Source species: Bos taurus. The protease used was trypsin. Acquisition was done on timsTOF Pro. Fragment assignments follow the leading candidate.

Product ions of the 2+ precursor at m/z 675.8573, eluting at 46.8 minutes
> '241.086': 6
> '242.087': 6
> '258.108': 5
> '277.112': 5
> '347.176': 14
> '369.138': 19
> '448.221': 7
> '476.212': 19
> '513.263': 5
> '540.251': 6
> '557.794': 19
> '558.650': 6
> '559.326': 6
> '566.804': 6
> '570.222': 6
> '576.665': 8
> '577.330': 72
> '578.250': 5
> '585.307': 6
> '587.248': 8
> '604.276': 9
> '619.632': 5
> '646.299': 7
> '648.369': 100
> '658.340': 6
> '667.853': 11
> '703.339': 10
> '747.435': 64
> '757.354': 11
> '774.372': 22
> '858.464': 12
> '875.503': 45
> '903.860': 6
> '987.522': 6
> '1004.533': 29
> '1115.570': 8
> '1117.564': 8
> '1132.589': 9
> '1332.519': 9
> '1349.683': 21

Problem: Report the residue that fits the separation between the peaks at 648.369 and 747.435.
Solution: With a residue mass of 99.068, valine (V) matches the gap of 99.066.

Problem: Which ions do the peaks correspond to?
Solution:
y(5): 577.330
y(6) +A: 648.369
y(7) +V: 747.435
y(8) +Q: 875.503
y(9) +E: 1004.533
y(10) +Q: 1132.589
y(10) 2+: 566.804
b(3) +FAQ: 347.176
b(4) +E: 476.212
b(5) +Q: 604.276
b(6) +V: 703.339
b(7) +A: 774.372
b(10) +PFV: 1117.564
y(5)-H2O: 559.326
y(8)-NH3: 858.464
y(9)-NH3: 987.522
y(10)-NH3: 1115.570
y(10)-H2O 2+: 557.794
b(5)-NH3: 587.248
b(7)-NH3: 757.354
internal QE: 258.108

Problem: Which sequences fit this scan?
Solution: FAQEQVAPFVSK
Estimated confidence: 0.99

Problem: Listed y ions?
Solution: y5, y6, y7, y8, y9 and y10.